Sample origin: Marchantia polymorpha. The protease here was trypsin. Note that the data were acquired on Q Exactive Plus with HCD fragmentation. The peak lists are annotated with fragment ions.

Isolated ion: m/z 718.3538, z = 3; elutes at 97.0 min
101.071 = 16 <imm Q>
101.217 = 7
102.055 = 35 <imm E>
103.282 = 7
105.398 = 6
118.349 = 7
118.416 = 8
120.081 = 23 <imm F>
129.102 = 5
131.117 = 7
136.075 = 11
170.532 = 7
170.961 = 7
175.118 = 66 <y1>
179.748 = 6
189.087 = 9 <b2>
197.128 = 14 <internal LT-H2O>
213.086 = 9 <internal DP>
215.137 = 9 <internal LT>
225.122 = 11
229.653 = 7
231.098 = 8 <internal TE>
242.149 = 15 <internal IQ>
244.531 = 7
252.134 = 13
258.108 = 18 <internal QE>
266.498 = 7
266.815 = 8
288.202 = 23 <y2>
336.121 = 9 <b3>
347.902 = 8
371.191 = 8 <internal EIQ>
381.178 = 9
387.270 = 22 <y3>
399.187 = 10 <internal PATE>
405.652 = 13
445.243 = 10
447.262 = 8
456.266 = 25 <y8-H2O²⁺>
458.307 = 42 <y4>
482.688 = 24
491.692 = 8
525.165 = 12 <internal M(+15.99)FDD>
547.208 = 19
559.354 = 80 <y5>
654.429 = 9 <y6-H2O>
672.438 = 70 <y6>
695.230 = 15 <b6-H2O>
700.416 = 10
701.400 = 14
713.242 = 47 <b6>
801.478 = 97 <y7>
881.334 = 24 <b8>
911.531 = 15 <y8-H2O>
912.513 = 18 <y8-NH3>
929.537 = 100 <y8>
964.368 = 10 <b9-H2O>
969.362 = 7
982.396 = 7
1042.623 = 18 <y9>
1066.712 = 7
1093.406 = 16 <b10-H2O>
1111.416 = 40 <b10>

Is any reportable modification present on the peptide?
Yes. Reportable: oxidation on M3.

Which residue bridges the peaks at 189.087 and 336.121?
With a residue mass of 147.035, methionine (M) with oxidation matches the gap of 147.034.

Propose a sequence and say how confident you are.
1. TSM(+15.99)FDDPATEIQELTAVIR | 99%

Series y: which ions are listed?
y1, y2, y3, y4, y5, y6, y7, y8 and y9.